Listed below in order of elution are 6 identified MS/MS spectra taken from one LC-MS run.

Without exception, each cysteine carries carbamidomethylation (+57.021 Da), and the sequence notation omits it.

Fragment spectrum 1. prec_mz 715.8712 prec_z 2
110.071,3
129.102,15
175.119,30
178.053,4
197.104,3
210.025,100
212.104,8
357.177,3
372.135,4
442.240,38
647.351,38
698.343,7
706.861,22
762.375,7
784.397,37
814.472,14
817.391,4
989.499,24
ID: GRIDNLDVSSQAR
ID confidence: very likely
Close rivals: none
Taxon: Pseudomonas putida
Measured neutral mass: 1429.728 Da
Ion assignments:
m/z 175.119: y1
m/z 197.104: b2-NH3
m/z 442.240: b4
m/z 647.351: y6
m/z 706.861: parent-H2O²⁺
m/z 762.375: y7
m/z 784.397: b7
m/z 989.499: y9

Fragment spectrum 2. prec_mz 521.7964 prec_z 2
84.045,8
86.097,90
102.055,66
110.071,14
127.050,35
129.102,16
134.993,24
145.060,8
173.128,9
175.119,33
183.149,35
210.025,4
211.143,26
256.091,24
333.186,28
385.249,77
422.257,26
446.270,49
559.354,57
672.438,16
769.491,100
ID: GSEPLLLSAR
ID confidence: near certain
Close rivals: none
Taxon: Pseudomonas putida
Measured neutral mass: 1041.578 Da
Ion assignments:
m/z 84.045: Imm-E-H2O
m/z 86.097: Imm-L/I
m/z 102.055: Imm-E
m/z 127.050: b2-H2O
m/z 145.060: b2
m/z 175.119: y1
m/z 183.149: int PL-CO
m/z 211.143: int PL
m/z 256.091: b3-H2O
m/z 333.186: y3
m/z 385.249: y7²⁺
m/z 446.270: y4
m/z 559.354: y5
m/z 672.438: y6
m/z 769.491: y7

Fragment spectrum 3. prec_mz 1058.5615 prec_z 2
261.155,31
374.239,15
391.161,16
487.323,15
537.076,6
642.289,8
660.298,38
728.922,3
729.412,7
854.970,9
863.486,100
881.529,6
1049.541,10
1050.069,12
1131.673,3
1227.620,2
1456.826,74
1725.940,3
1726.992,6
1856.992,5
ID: AGFDPTAPDLHLGHTVLINK
ID confidence: very likely
Close rivals: none
Taxon: Pseudomonas putida
Measured neutral mass: 2115.108 Da
Ion assignments:
m/z 261.155: y2
m/z 374.239: y3
m/z 391.161: b4
m/z 487.323: y4
m/z 642.289: b7-H2O
m/z 660.298: b7
m/z 728.922: y13²⁺
m/z 854.970: y16-NH3²⁺
m/z 863.486: y16²⁺
m/z 1456.826: y13

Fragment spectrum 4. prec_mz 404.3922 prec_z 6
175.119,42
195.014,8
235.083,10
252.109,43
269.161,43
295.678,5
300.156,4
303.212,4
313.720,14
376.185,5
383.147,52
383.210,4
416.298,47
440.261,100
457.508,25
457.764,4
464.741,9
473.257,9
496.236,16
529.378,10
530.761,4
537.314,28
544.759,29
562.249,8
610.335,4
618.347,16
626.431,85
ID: NHMLVGGIRPHFYCLPILKR
ID confidence: very likely
Close rivals: none
Taxon: Pseudomonas putida
Measured neutral mass: 2420.310 Da
Ion assignments:
m/z 175.119: y1
m/z 235.083: b2-NH3
m/z 252.109: b2
m/z 303.212: y2
m/z 313.720: y5²⁺
m/z 383.147: b3
m/z 416.298: y3
m/z 496.236: b4
m/z 529.378: y4
m/z 626.431: y5

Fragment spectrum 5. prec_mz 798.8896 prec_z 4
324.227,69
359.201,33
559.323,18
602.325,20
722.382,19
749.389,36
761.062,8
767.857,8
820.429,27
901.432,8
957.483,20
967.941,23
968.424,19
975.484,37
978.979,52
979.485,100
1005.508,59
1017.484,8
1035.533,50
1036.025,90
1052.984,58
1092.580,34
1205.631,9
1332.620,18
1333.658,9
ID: AGGVAKEFNTIAVDDGIAMGHDGMLYSLPSR
ID confidence: very likely
Close rivals: none
Taxon: Pseudomonas putida
Measured neutral mass: 3191.529 Da
Ion assignments:
m/z 359.201: y3
m/z 559.323: y5
m/z 722.382: y6
m/z 767.857: y14²⁺
m/z 901.432: y17-H2O²⁺
m/z 957.483: b10-H2O
m/z 967.941: y18²⁺
m/z 975.484: b10
m/z 1005.508: y9-H2O
m/z 1017.484: y19²⁺
m/z 1052.984: y20²⁺
m/z 1332.620: y12
Likely interfering peptide: LPILGVCLGHQSIGQAFGGDVVR/3 at m/z 798.43, with b3 324.227, y6 602.325, y7 749.389, y8 820.429

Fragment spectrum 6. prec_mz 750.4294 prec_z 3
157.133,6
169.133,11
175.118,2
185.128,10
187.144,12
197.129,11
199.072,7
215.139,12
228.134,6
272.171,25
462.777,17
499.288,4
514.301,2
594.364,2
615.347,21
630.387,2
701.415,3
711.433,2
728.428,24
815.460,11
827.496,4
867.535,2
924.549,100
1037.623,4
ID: AIVQSIVGVESELPVITLEPR
ID confidence: near certain
Close rivals: none
Taxon: Pseudomonas putida
Measured neutral mass: 2248.266 Da
Ion assignments:
m/z 157.133: a2
m/z 169.133: int PV-CO
m/z 175.118: y1
m/z 185.128: b2
m/z 187.144: int IT-CO
m/z 197.129: int PV
m/z 215.139: int IT
m/z 228.134: int VQ
m/z 272.171: y2
m/z 462.777: y8²⁺
m/z 499.288: b5
m/z 514.301: y4
m/z 594.364: b6-H2O
m/z 615.347: y5
m/z 711.433: b7
m/z 728.428: y6
m/z 827.496: y7
m/z 867.535: b9
m/z 924.549: y8
m/z 1037.623: y9

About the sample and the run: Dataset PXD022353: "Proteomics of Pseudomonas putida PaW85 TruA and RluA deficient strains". Organism of origin: Pseudomonas putida KT2440. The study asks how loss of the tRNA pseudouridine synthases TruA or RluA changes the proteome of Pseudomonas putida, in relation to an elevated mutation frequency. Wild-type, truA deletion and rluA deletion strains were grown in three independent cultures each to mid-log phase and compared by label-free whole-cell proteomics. Sample details: strain: PaW85 (KT2440 isogenic); material: whole cells; genotype: wild type; medium: M9 glucose + casamino acids; time: mid-log phase. The protein sample was treated with trypsin for digestion. Tandem mass spectra were obtained on LTQ Orbitrap XL.